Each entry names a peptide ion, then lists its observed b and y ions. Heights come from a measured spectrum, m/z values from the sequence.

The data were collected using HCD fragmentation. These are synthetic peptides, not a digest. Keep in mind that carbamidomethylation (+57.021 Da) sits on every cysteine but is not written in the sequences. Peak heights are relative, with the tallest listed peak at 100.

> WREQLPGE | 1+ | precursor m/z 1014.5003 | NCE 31
302.135:92 (y3)
343.188:62 (b2)
415.219:32 (y4)
472.230:68 (b3)
600.289:45 (b4)
713.373:100 (b5)
867.447:43 (b7)

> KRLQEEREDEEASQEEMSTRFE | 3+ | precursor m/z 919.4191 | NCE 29
148.060:4 (y1)
285.203:5 (b2)
295.129:10 (y2)
451.230:3 (y3)
470.770:7 (b7++)
535.291:4 (b8++)
592.805:100 (b9++)
639.310:11 (y5)
657.326:17 (b10++)
721.847:22 (b11++)
757.366:8 (b12++)
770.350:15 (y6)
784.431:9 (b6)
800.882:5 (b13++)
864.911:5 (b14++)
899.393:20 (y7)
929.432:22 (b15++)
986.913:10 (y16++)
993.954:21 (b16++)
1028.435:13 (y8)
1051.434:26 (y17++)
1059.474:8 (b17++)
1102.990:4 (b18++)
1153.514:4 (b19++)
1179.985:4 (y19++)
1236.527:12 (y20++)
1314.563:7 (y11)

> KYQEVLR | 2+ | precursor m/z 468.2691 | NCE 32
175.119:14 (y1)
275.137:4 (b4++)
288.203:4 (y2)
292.166:5 (b2)
387.271:10 (y3)
420.224:2 (b3)
516.314:20 (y4)
644.373:72 (y5)
648.335:2 (b5)
761.419:1 (b6)
807.436:100 (y6)

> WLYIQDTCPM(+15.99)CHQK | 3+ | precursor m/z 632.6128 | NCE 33
147.113:22 (y1)
275.171:16 (y2)
300.171:73 (b2)
408.678:22 (y6++)
412.230:20 (y3)
463.234:20 (b3)
488.694:7 (y7++)
539.217:7 (y8++)
572.261:20 (y4)
576.318:3 (b4)
596.731:8 (y9++)
660.760:21 (y10++)
717.302:18 (y11++)
719.296:7 (y5)
798.834:19 (y12++)
816.349:100 (y6)
855.376:5 (y13++)
976.380:20 (y7)
1077.427:18 (y8)
1192.454:27 (y9)
1320.513:9 (y10)
1433.597:1 (y11)

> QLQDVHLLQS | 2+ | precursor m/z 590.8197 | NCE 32
106.050:38 (y1)
234.108:76 (y2)
242.150:100 (b2)
361.185:18 (b6++)
370.208:11 (b3)
597.336:38 (y5)
696.404:18 (y6)
721.363:18 (b6)
834.447:47 (b7)
939.489:31 (y8)
947.531:38 (b8)

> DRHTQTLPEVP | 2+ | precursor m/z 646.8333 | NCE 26
116.071:24 (y1)
215.139:10 (y2)
370.178:5 (b6++)
426.720:14 (b7++)
441.234:21 (y4)
475.246:4 (b8++)
510.242:1 (b4)
539.767:100 (b9++)
589.302:73 (b10++)
638.300:5 (b5)
739.348:3 (b6)
852.432:67 (b7)
1078.528:19 (b9)
1177.596:21 (b10)

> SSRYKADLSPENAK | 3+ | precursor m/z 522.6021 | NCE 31
147.113:20 (y1)
175.071:2 (b2)
218.150:7 (y2)
279.648:24 (y5++)
311.669:5 (b5++)
323.164:10 (y6++)
331.172:8 (b3)
332.193:12 (y3)
347.188:23 (b6++)
404.701:59 (b7++)
461.235:31 (y4)
494.236:5 (b4)
504.759:29 (b9++)
553.285:3 (b10++)
558.288:100 (y5)
617.807:14 (b11++)
618.317:10 (y11++)
622.331:18 (b5)
645.320:60 (y6)
674.828:13 (b12++)
693.368:10 (b6)
696.367:3 (y12++)
710.347:10 (b13++)
739.884:2 (y13++)
758.404:22 (y7)
808.395:12 (b7)
873.431:12 (y8)
921.479:4 (b8)
944.468:3 (y9)
1008.511:7 (b9)

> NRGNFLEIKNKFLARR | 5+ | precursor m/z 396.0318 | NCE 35
136.079:2 (b2++)
175.119:66 (y1)
258.174:8 (y4++)
271.151:16 (b2)
295.146:44 (b5++)
328.173:16 (b3)
331.220:2 (y2)
331.708:21 (y5++)
344.886:14 (y8+++)
382.580:18 (y9+++)
395.756:34 (y6++)
402.257:8 (y3)
425.595:4 (y10+++)
442.216:89 (b4)
452.777:96 (y7++)
463.289:11 (y11+++)
512.312:1 (y12+++)
515.341:9 (y4)
516.825:100 (y8++)
550.326:5 (y13+++)
573.367:40 (y9++)
589.284:36 (b5)
637.888:24 (y10++)
662.410:6 (y5)
694.430:9 (y11++)
790.505:1 (y6)
904.548:1 (y7)

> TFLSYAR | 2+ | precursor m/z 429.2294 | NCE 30
175.119:10 (y1)
246.156:2 (y2)
249.123:23 (b2)
409.219:7 (y3)
496.251:52 (y4)
609.336:100 (y5)
756.404:7 (y6)

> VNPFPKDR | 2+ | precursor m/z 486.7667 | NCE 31
175.119:16 (y1)
214.119:30 (b2)
258.150:7 (y4++)
290.146:2 (y2)
311.171:3 (b3)
331.685:8 (y5++)
380.211:58 (y6++)
418.241:2 (y3)
437.233:19 (y7++)
515.294:100 (y4)
662.362:15 (y5)
759.415:100 (y6)
873.458:3 (y7)

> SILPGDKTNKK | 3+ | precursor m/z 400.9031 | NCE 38
147.113:49 (y1)
201.123:61 (b2)
275.208:15 (y2)
309.700:4 (y5++)
314.207:1 (b3)
367.214:2 (y6++)
389.251:18 (y3)
395.725:17 (y7++)
444.251:100 (y8++)
490.298:34 (y4)
500.793:3 (y9++)
618.393:25 (y5)
733.420:15 (y6)
790.442:78 (y7)
887.495:21 (y8)

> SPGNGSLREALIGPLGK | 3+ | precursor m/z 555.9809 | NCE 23
147.113:4 (y1)
185.092:19 (b2)
204.134:6 (y2)
242.114:6 (b3)
356.156:7 (b4)
414.271:3 (y4)
449.723:3 (b9++)
471.293:16 (y5)
485.241:8 (b10++)
541.783:17 (b11++)
583.866:3 (y11++)
584.377:14 (y6)
598.325:7 (b12++)
626.836:2 (b13++)
627.382:6 (y12++)
655.893:31 (y13++)
697.461:4 (y7)
712.915:19 (y14++)
731.904:2 (b15++)
741.425:100 (y15++)
789.952:10 (y16++)
969.475:1 (b10)

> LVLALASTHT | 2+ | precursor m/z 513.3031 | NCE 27
213.160:100 (b2)
257.124:11 (y2)
315.166:5 (y6++)
326.244:26 (b3)
358.172:5 (y3)
397.281:19 (b4)
407.227:14 (y8++)
445.204:15 (y4)
510.365:4 (b5)
516.241:27 (y5)
581.402:1 (b6)
629.325:28 (y6)
700.362:29 (y7)
813.446:54 (y8)
912.515:3 (y9)

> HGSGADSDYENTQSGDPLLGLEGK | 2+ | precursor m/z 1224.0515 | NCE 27
204.134:15 (y2)
333.177:15 (y3)
503.282:31 (y5)
525.205:23 (b6)
616.366:15 (y6)
727.264:23 (b8)
826.503:100 (y8)
1019.370:15 (b10)
1085.584:15 (y11)
1155.522:8 (y23++)
1362.519:8 (b13)
1428.733:8 (y14)
1621.600:54 (b16)
1720.839:8 (y16)
1944.821:8 (b19)